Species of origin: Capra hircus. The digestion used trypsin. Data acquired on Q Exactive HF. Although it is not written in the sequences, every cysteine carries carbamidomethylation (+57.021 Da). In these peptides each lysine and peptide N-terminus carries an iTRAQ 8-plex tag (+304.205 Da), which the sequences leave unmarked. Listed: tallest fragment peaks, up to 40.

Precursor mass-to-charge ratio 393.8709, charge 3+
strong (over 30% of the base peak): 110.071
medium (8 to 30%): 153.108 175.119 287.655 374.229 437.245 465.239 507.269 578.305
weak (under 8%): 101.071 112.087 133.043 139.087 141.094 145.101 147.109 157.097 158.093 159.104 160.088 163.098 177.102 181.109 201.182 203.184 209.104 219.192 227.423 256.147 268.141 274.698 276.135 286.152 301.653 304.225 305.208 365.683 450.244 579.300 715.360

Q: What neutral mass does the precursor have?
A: The calculation (m/z − 1.00728) × 3 returns 1178.591 Da.

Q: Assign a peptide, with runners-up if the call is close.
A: CHAGFQR [almost certain, 98%]

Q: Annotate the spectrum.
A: y1 at 175.119 | y3 at 450.244 | y4 at 507.269 | y5 at 578.305 | y6 at 715.360 | b1 at 465.239 | b2++ at 301.653 | b4++ at 365.683 | y1-NH3 at 158.093 | y2-NH3 at 286.152 | a1 at 437.245 | int HA-CO at 181.109 | int HA at 209.104 | int FQ at 276.135 | immonium Q at 101.071 | immonium H at 110.071 | immonium R-NH3 at 112.087 | immonium C(cam) at 133.043